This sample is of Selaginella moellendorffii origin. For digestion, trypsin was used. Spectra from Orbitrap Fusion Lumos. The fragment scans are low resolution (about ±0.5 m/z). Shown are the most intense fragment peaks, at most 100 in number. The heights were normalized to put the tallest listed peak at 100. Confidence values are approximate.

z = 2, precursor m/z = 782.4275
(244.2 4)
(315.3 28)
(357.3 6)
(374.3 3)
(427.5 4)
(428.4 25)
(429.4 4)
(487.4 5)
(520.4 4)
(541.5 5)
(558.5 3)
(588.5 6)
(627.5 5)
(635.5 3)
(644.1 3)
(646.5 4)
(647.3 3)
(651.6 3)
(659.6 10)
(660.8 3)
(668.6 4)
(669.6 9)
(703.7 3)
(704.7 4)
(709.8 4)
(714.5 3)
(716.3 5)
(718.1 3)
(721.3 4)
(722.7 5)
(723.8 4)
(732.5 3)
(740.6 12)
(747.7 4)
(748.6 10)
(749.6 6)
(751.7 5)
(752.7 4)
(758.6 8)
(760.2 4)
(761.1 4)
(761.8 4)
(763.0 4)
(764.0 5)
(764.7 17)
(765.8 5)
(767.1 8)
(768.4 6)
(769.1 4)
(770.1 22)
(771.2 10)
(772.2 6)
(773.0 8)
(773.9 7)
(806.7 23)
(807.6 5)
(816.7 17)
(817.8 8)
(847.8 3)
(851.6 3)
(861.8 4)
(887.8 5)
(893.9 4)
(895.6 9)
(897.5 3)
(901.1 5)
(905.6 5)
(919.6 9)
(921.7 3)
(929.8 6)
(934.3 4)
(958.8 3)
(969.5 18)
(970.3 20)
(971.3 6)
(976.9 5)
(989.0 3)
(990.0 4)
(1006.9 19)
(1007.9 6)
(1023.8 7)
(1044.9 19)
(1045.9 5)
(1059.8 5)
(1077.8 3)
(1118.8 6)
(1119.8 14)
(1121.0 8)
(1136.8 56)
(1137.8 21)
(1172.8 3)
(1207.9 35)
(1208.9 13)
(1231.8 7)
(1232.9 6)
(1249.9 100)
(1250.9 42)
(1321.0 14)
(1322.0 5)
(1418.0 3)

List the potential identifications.
DQIYDIFQLLPAK
P(correct): 0.99
Other possibilities: none found

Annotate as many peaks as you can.
b2 (244.2) | y3 (315.3) | b3 (357.3) | y4 (428.4) | y4 isotope (429.4) | b4 (520.4) | y5 (541.5) | b5 (635.5) | y6 (669.6) | b6 (748.6) | b6 isotope (749.6) | y7 (816.7) | y7 isotope (817.8) | b7 (895.6) | y8 (929.8) | b8 (1023.8) | y9 (1044.9) | y9 isotope (1045.9) | b9-H2O (1118.8) | b9-NH3 (1119.8) | b9-NH3 isotope (1121.0) | b9 (1136.8) | b9 isotope (1137.8) | y10 (1207.9) | y10 isotope (1208.9) | b10-H2O (1231.8) | b10 (1249.9) | b10 isotope (1250.9) | y11 (1321.0) | y11 isotope (1322.0) | b12 (1418.0)

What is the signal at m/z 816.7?
The signal at m/z 816.7 is annotated y7: the last 7 residues (FQLLPAK), charge 1+.

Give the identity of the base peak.
Assignment for m/z 1249.9: b10, i.e. the first 10 residues (DQIYDIFQLL), charge 1+.

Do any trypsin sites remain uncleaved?
Missed cleavages: none.